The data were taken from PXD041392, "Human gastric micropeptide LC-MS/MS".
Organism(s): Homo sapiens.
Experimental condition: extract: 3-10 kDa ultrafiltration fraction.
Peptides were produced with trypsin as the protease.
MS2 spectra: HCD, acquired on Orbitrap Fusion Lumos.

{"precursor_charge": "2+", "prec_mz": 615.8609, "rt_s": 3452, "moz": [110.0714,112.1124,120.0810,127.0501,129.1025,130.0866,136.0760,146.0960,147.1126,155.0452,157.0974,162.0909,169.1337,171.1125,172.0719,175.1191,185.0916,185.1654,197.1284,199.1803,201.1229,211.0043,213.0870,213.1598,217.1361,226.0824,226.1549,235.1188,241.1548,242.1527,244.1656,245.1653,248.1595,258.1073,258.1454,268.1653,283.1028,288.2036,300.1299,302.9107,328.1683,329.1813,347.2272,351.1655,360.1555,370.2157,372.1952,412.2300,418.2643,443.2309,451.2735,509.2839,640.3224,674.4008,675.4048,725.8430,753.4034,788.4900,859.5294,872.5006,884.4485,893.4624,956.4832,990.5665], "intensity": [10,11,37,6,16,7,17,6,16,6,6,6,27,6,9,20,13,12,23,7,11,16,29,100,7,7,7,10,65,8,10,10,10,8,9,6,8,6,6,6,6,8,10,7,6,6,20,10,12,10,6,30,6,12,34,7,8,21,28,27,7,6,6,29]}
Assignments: y(1) +K = 147.1126, y(2) +T = 248.1595, y(3) +V = 347.2272, y(4) +A = 418.2643, y(7) +GSL = 675.4048, y(8) +L = 788.4900, y(9) +A = 859.5294, y(10) +M = 990.5665, b(2) +(+26)-TL = 241.1548, b(3) +M = 372.1952, b(4) +A = 443.2309, y(1)-H2O = 129.1025, y(1)-NH3 = 130.0866, a(2) = 213.1598, internal-LGS = 258.1454, internal-ALGS = 329.1813
Sequences that fit:
1. (+26)-TLMALGSLAVTK (confidence 0.80)